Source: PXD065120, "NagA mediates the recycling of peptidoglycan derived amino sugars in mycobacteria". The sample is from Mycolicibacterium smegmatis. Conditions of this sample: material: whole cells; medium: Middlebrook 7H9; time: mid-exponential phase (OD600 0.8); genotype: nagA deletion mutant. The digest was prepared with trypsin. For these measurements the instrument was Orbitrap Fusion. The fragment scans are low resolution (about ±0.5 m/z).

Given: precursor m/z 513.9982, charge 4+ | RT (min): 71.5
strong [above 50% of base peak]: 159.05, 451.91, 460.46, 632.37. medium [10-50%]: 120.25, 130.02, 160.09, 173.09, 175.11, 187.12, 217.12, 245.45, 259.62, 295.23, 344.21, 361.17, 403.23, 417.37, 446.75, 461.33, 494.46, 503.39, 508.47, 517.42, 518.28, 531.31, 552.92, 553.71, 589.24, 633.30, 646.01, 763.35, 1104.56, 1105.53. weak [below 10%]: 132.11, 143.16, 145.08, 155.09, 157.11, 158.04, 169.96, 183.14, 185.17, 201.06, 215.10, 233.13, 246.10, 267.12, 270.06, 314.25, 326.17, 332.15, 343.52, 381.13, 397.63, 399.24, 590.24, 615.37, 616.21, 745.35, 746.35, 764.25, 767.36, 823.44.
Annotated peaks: Imm-W = 159.05, y4 or b9^2 = 460.46, b9-18^2 = 451.91, y6 = 632.37, b11^2 = 552.92, b14^3 or b10-18^2 = 508.47, b10^2 = 517.42, y5 = 531.31, y3 = 361.17, b6 = 589.24, y6 iso1 = 633.30, y1 = 175.11, b8^2 = 417.37, b5^2 = 259.62, y7 = 763.35, b11 = 1104.56, Imm-F = 120.25, b6^2 = 295.23, b12^2 = 646.01, b11 iso1 = 1105.53, y7-18 = 745.35, b6 iso1 = 590.24, y1-17 = 158.04, y7 iso1 = 764.25, b2 = 267.12, b4 = 381.13, y6-17 = 615.37, y1-18 = 157.11
Best candidate: HEGGHAPFSLAWMTAVGER
Confidence: confident
Chemical formula: C91H133N27O26S
Precursor mass error: +0.1 ppm
Share of listed intensity explained: 68%
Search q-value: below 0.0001
Taxon: Mycolicibacterium smegmatis
Order taken from the database: H1-E2, P7-F8, S9-L10, A15-V16, G17-E18